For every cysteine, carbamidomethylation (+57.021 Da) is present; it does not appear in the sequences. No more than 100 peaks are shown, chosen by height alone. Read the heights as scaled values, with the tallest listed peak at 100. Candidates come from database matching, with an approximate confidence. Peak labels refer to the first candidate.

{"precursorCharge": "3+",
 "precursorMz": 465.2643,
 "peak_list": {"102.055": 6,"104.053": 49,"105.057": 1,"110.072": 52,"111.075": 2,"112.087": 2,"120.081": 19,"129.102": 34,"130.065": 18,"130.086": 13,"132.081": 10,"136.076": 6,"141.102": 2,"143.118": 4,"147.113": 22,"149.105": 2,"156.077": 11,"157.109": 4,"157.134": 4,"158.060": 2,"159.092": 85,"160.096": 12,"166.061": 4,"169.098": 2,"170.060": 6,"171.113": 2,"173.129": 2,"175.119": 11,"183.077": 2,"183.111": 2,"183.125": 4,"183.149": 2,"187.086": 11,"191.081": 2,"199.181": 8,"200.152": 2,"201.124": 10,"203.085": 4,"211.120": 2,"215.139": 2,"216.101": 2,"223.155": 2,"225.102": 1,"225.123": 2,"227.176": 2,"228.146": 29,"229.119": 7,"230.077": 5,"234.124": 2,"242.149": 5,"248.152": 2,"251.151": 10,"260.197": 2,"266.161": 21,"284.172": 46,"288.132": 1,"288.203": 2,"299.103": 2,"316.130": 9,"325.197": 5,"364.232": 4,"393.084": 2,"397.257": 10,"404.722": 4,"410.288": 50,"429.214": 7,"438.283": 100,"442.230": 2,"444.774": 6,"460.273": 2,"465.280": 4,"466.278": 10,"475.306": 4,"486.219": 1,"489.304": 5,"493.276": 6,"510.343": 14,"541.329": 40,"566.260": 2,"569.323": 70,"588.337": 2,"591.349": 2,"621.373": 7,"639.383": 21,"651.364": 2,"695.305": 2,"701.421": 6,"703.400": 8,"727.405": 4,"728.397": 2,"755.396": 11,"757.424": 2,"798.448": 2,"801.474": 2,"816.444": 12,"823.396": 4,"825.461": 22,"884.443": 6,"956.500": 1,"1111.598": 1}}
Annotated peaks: 102.06 = E immonium, 104.05 = M immonium, 105.06 = M immonium 13C, 110.07 = H immonium, 111.08 = H immonium 13C, 112.09 = R-NH3 immonium, 129.10 = y1-H2O, 130.09 = y1-NH3, 141.10 = AP-CO internal, 147.11 = y1, 159.09 = W immonium, 160.10 = W immonium 13C, 169.10 = AP internal, 199.18 = LI-CO internal, 200.15 = a2, 211.12 = b2-NH3, 223.16 = IH-CO internal, 227.18 = LI internal, 228.15 = b2, 251.15 = IH internal, 266.16 = y2-H2O, 284.17 = y2, 288.13 = WE-CO internal, 316.13 = WE internal, 325.20 = b3, 364.23 = LIH internal, 397.26 = y3, 404.72 = y6-NH3 2+, 410.29 = a4, 429.21 = WEL internal, 438.28 = b4, 493.28 = ELIH internal, 510.34 = y4, 541.33 = a5, 569.32 = b5, 621.37 = y5-H2O, 639.38 = y5, 727.41 = a6, 755.40 = b6, 825.46 = y6, 884.44 = b7, 956.50 = y7
Proposed peptide: RAPLMWELIHK
Conf.: 99%
PTMs: none
Formula: C65H104N18O14S
Error: +0.8 ppm
Intensity explained: 75%
Bonds covered: 9 of 10
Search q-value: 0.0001
Source protein: 12S rRNA N(4)-cytidine methyltransferase METTL15 (METTL15, A6NJ78)
Position in protein: 370-380
Observed mass: 1392.771 Da
Order not shown by the fragments: R1-A2

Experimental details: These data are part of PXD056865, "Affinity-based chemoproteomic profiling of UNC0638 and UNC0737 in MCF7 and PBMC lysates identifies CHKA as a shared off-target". Origin (species): Homo sapiens. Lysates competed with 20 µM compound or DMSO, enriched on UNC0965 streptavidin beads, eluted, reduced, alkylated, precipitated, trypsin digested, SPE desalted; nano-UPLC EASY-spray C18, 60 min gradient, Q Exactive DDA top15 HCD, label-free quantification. Experimental condition: strain: MCF7; material: whole cell lysate; extract: affinity pull-down on immobilised UNC0965 (biotinylated UNC0638). Digestion of the proteins employed trypsin. Measurements were performed with Q Exactive as the instrument. Peaks come from MaxQuant's processed lists, in which most multiply charged fragments are given as 1+.